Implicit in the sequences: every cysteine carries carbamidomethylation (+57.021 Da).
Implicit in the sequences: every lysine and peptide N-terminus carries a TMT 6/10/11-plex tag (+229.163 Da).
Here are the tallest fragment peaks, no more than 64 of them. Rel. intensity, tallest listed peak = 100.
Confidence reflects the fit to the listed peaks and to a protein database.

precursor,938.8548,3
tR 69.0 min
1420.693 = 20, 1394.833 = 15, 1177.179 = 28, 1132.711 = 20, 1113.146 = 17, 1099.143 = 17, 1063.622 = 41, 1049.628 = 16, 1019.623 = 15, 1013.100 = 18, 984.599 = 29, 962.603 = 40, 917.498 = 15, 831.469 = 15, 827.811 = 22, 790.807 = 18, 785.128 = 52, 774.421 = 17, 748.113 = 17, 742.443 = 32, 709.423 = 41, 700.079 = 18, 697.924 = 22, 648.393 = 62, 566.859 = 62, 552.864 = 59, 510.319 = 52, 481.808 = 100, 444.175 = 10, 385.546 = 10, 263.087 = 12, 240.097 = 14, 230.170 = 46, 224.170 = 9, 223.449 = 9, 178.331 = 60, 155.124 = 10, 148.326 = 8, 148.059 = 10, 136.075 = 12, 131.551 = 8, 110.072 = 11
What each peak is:
m/z 148.059: y1
m/z 263.087: y2
m/z 1420.693: y11
m/z 962.603: b4
m/z 481.808: b4(2+)
m/z 1019.623: b5
m/z 510.319: b5(2+)
m/z 1132.711: b6
m/z 566.859: b6(2+)
m/z 648.393: b7(2+)
m/z 1394.833: b8
m/z 697.924: b8(2+)
m/z 984.599: b11(2+)
m/z 1013.100: b12(2+)
m/z 1063.622: b13(2+)
m/z 1113.146: b14(2+)
m/z 1177.179: b15(2+)
m/z 444.175: y4-H2O
m/z 136.075: imm Y
m/z 230.170: tag ion
Best match: KFLDGIYVSEKGTVQQADE (confidence 99%)
Mods: only the fixed ones
Molecular formula: C118[13C]12H207N26[15N]3O39
Theoretical neutral mass: 2813.5420 Da
Mass error: +0.2 ppm
Cleavages seen: 12 of 18
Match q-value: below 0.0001
Protein's organism: Homo sapiens
Precursor neutral mass: 2813.543 Da

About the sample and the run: Material from Homo sapiens was analysed. The digestion used trypsin. Recorded with HCD fragmentation (instrument: Orbitrap Fusion Lumos).